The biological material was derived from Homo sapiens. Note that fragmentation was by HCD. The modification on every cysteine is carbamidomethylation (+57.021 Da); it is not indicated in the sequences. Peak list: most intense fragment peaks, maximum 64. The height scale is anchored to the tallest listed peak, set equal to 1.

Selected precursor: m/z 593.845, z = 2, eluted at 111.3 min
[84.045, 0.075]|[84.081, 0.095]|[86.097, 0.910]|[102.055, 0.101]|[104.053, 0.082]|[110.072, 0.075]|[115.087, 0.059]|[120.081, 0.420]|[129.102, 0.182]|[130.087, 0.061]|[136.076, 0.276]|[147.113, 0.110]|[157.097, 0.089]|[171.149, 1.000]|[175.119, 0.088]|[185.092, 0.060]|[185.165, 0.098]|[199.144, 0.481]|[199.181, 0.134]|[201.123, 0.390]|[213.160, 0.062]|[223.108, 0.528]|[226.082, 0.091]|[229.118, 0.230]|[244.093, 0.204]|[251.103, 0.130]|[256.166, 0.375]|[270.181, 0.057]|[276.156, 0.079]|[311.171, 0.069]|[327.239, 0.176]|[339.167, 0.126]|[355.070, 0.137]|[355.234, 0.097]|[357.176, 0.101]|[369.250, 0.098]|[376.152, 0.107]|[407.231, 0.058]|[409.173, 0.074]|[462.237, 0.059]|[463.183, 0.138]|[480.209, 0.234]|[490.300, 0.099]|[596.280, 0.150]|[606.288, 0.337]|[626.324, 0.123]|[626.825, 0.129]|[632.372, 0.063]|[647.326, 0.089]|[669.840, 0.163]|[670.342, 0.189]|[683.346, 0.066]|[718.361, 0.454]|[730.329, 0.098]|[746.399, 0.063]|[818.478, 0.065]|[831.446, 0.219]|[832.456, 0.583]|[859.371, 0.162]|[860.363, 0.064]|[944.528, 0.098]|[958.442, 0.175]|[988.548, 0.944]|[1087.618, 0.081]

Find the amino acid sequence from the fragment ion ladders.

The neutral mass is 1185.675 Da for the 2+ precursor at m/z 593.845.

Series: y; read from: C-terminus; start: water plus a proton (19.018):
y1 147.113: +128.095 = K
y2 276.156: +129.043 = a gap consistent with E
y3 462.237: +186.081 = W
y5 606.288: +144.051 = possibly G + S
y7 832.456: +226.168 = a gap consistent with L/I + L/I
y 988.548: +156.092 = possibly R, or G + V
y 1087.618: +99.070 = V
Gap from the last y ion to MH+: 99.06 = V

Reading from the N-terminal end, the b series starts at a proton (1.007):
b2 199.144: +198.137 = a gap consistent with V + V
b3 256.166: +57.022 = G
b4 355.234: +99.068 = V

Sequence with mass gaps: VVGV{226.168}{144.051}W{129.043}K.

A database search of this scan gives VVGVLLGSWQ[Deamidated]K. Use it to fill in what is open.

Gap 226.168 -> LL (226.168)
Gap 144.051 -> GS (144.053)
Gap 129.043 -> Q[Deamidated] (129.043)
The peptide's calculated mass is 1185.676 Da.

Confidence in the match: 0.99
Assigned peaks: a2 (171.149); y9 (988.548); immonium L/I (86.097); y7 (832.456); b2 (199.144); b3 (256.166); y5 (606.288); y1-H2O (129.102); a4 (327.239); y1 (147.113); int VL-CO (185.165); int VGVL (369.250); b4 (355.234); immonium K-NH3 (84.081); int VG (157.097); y10 (1087.618); y2 (276.156); int VL (213.160); y1-NH3 (130.087); y3 (462.237); int GVL (270.181)